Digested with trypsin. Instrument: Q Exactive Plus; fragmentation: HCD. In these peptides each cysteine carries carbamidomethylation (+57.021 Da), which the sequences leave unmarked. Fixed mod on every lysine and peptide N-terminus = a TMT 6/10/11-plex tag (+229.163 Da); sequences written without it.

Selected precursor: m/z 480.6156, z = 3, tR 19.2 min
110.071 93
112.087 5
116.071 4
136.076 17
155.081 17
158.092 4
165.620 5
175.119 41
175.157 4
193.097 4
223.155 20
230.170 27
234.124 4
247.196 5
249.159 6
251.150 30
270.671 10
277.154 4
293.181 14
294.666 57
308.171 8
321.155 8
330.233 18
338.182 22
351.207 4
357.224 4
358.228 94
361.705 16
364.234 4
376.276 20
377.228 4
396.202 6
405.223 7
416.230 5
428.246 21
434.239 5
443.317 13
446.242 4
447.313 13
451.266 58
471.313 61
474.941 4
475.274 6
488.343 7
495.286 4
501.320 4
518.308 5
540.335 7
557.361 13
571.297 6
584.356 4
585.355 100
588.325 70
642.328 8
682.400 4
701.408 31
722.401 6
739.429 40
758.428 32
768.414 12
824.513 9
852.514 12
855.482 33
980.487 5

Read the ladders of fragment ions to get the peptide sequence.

Neutral precursor mass: 1438.825 Da, from m/z 480.6156 at charge 3+.

y ions in order from the C-terminus, measured from water plus a proton (19.018):
y1 175.119: +156.101 = R
y2 338.182: +163.063 = Y
y3 451.266: +113.084 = L/I
y4 588.325: +137.059 = H
y5 701.408: +113.083 = L/I
y6 758.428: +57.020 = G
y7 855.482: +97.054 = P
Last y -> MH+ (whole peptide): 584.35 = a gap that this step does not resolve

From the N-terminus, the b series, with one proton (1.007) as its origin:
b1 358.228: +357.221 = Q with the terminal +229.16
b2 471.313: +113.085 = L/I
b3 585.355: +114.042 = N
b5 739.429: +154.074 = a gap consistent with G + P
b6 852.514: +113.085 = L/I

Sequence matched: QLNPGLHLYR (theoretical mass 1438.825 Da). Note that the steps do not separate L from I.

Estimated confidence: very strong
What each peak is: 585.355 (b3), 358.228 (b1), 110.071 (imm H), 588.325 (y4), 471.313 (b2), 451.266 (y3), 294.666 (y4++), 175.119 (y1), 739.429 (b5), 855.482 (y7), 758.428 (y6), 701.408 (y5), 251.150 (internal LH), 230.170 (intact tag), 338.182 (y2), 428.246 (y7++), 223.155 (internal LH-CO), 330.233 (a1), 155.081 (internal PG), 136.076 (imm Y), 443.317 (a2), 557.361 (a3), 852.514 (b6), 824.513 (a6), 308.171 (internal GLH), 321.155 (y2-NH3), 405.223 (internal PGLH), 722.401 (b5-NH3), 571.297 (y4-NH3), 249.159 (internal LY-CO), 475.274 (precursor-NH3+++ 13C), 434.239 (y3-NH3), 518.308 (internal PGLHL), 112.087 (imm R-NH3), 364.234 (internal LHL), 158.092 (y1-NH3), 495.286 (b7++), 277.154 (internal LY), 351.207 (y5++), 474.941 (precursor-NH3+++)